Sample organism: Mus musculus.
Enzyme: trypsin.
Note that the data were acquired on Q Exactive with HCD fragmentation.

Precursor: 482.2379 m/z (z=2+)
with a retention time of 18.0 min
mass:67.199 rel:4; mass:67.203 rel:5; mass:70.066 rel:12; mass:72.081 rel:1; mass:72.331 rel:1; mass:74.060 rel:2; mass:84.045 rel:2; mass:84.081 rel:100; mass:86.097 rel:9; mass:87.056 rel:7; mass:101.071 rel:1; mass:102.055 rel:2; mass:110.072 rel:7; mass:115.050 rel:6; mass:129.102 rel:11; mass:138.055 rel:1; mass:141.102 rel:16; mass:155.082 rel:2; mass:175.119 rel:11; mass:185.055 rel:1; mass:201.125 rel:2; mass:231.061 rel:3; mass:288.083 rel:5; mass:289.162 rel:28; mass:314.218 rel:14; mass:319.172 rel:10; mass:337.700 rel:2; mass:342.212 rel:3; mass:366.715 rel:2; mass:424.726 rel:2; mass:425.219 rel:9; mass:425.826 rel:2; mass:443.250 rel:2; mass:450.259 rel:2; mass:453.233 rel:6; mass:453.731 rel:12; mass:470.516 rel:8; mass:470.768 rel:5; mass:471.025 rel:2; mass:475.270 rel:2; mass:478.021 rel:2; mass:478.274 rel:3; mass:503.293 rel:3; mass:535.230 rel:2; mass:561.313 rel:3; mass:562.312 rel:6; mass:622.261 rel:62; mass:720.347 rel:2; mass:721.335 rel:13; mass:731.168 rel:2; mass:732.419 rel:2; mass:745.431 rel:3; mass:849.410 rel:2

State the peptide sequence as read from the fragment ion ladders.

Precursor (2+) at m/z 482.2379: neutral mass 962.461 Da.

y series | from C-terminus | start H2O + H+ (19.018):
y1 175.119: +156.101 = R
y2 289.162: +114.043 = N
y4 535.230: +246.068 = possibly D + M (order not shown)
y5 622.261: +87.031 = S
y6 721.335: +99.074 = V
How far from the last y ion to MH+? 242.13 = possibly E + L/I, or K + N (order not shown)

Together the steps give (242.13 Da)VS(246.068 Da)NR, with each open stretch written as its mass.

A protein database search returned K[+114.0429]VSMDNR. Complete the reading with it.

Gap 242.13 -> K[+114.0429] (242.138)
Gap 246.068 -> MD (246.067)
Peptide mass: 962.460 Da (calculated).

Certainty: 99%
Assigned peaks: 175.119 [y1], 289.162 [y2], 535.230 [y4], 622.261 [y5], 721.335 [y6], 342.212 [b2], 314.218 [a2], 72.081 [imm(V)], 87.056 [imm(N)]